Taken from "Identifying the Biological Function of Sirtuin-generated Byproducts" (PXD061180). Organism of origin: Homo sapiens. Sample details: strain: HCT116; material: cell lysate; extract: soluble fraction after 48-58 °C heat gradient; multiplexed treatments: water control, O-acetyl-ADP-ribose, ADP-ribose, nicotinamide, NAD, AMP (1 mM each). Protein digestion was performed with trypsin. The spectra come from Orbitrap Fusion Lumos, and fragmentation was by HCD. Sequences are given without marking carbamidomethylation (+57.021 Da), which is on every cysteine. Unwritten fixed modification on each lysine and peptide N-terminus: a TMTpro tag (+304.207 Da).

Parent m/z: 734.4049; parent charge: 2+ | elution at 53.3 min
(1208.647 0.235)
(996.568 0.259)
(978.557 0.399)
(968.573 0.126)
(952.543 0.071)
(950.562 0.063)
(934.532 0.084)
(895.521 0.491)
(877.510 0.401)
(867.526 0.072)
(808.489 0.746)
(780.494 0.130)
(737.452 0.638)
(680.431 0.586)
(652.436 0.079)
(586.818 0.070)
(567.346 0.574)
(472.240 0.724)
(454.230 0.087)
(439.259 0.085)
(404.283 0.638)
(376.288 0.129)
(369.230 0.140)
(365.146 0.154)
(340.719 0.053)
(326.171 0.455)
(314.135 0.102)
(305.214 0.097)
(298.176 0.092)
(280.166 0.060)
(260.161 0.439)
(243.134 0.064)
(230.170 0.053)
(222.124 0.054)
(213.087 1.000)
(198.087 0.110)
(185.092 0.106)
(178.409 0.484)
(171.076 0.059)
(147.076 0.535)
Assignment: VYLGASTPDLQ, probability 99%
Elemental formula: C60[13C]7H107N13[15N]2O21; Share of listed intensity explained: 85%; Backbone bonds with an ion: 9 of 10; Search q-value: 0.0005; From protein: Sulfiredoxin-1 (SRXN1, Q9BYN0); Location: 127-137; Observed mass: 1466.795 Da; Order not shown by the fragments: P8-D9
Interpreted peaks:
  147.076 y1
  260.161 y2
  472.240 y4
  404.283 b1
  567.346 b2
  680.431 b3
  737.452 b4
  808.489 b5
  895.521 b6
  996.568 b7
  1208.647 b9
  243.134 y2-NH3
  454.230 y4-H2O
  877.510 b6-H2O
  978.557 b7-H2O
  376.288 a1
  652.436 a3
  780.494 a5
  867.526 a6
  968.573 a7
  185.092 PD-CO internal
  213.087 PD internal
  314.135 TPD internal
  326.171 PDL internal
  305.214 cleaved tag